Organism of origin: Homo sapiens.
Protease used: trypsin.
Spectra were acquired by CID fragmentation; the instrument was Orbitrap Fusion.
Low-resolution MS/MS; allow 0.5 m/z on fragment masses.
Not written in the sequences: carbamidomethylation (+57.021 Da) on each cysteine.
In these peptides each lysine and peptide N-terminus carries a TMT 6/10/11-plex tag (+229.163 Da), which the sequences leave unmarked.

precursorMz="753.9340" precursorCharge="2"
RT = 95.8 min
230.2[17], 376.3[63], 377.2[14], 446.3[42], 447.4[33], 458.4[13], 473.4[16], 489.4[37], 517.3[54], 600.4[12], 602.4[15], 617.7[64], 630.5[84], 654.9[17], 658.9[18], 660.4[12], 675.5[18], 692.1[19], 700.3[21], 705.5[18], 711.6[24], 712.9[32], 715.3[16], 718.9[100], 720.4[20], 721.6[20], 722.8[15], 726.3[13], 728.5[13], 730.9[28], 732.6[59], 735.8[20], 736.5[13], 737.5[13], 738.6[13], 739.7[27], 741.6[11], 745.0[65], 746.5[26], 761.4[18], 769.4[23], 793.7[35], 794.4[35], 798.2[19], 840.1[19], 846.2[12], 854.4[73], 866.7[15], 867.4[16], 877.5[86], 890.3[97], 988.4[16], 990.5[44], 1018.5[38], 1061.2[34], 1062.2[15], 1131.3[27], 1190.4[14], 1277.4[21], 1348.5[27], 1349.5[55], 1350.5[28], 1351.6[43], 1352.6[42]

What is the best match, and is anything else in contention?
SEAIMEQLK
Confidence: firm, 99%

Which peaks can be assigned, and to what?
376.3 (y1), 377.2 (y1 iso1), 446.3 (b2), 489.4 (y2), 517.3 (b3), 600.4 (y3-NH3), 602.4 (a4), 630.5 (b4), 728.5 (y4-H2O), 745.0 (p-H2O 2+), 746.5 (y4), 761.4 (b5), 877.5 (y5), 990.5 (y6), 1018.5 (b7)

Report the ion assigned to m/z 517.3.
The ion b3 accounts for m/z 517.3: the first 3 residues (SEA), charge 1+.